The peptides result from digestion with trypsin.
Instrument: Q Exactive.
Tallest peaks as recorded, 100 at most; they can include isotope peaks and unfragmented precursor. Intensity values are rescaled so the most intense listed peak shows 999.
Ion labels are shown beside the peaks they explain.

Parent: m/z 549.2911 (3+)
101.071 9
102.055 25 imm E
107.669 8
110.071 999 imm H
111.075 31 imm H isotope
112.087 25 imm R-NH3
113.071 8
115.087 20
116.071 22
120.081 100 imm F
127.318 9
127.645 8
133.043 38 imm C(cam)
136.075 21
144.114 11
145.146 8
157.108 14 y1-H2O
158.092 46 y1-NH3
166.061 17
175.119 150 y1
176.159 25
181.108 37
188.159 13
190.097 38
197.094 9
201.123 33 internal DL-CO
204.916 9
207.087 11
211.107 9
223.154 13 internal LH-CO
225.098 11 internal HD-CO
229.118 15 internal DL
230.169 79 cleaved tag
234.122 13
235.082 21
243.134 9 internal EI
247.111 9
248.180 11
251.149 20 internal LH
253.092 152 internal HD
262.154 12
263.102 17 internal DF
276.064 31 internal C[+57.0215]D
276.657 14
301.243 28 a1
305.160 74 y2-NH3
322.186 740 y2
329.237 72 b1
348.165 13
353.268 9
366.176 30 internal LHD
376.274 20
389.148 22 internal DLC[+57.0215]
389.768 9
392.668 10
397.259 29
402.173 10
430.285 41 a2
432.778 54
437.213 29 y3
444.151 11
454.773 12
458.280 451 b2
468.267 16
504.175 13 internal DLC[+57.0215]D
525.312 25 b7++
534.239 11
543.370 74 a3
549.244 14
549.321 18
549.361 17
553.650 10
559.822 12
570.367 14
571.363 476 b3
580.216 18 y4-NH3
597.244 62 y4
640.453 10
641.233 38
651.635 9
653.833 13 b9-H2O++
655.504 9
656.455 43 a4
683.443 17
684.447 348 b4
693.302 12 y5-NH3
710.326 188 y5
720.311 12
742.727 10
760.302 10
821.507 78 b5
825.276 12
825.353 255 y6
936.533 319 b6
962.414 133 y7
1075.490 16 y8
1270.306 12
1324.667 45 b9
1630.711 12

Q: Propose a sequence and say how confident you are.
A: [+229.1629]-VEILHDLC[+57.0215]DFR - high, 99%

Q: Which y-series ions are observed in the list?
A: y1, y2, y3, y4, y5, y6, y7 and y8.